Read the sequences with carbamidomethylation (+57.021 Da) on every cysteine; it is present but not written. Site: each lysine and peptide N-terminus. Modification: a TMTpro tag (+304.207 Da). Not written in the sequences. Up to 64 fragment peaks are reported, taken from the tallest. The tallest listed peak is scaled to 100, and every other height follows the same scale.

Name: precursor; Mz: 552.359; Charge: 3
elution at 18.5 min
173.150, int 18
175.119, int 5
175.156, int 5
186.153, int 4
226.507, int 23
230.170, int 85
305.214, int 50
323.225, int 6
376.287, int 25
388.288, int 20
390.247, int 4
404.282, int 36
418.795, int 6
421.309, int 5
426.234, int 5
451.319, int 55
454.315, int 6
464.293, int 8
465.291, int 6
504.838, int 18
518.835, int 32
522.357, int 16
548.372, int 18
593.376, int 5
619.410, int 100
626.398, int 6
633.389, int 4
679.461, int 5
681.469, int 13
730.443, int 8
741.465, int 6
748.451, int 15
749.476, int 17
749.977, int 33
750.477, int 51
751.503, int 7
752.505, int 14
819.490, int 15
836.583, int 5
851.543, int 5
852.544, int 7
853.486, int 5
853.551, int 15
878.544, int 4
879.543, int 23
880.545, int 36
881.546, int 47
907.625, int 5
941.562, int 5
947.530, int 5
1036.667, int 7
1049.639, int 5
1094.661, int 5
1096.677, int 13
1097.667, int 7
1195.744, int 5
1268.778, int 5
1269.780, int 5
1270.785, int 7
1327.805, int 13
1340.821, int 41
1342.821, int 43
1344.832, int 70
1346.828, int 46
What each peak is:
  619.41 y3+
  451.32 y1+
  305.21 cleaved tag
  404.28 b1+
  518.84 b4++
  376.29 a1+
  522.36 y2+
  748.45 y4+
  819.49 y5+
  730.44 y4-H2O+
  1036.67 b4+
  418.80 b2++
  454.32 b3++
  626.40 y6++
  907.63 b3+
  836.58 b2+
  633.39 internal KAE
Peptide call: VKAEPAK
Chance of being right: 0.99
Modified residues: only the fixed ones | Formula: C57[13C]21H134N12[15N]6O19 | Calculated monoisotopic mass: 1654.0599 Da | Bond coverage: 6 of 6 | Taxon: Mus musculus | Neutral mass: 1654.055 Da | Stretches of unproven order: none

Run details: Organism: Mus musculus. Proteins were proteolysed with trypsin. Instrument for these spectra: Q Exactive HF.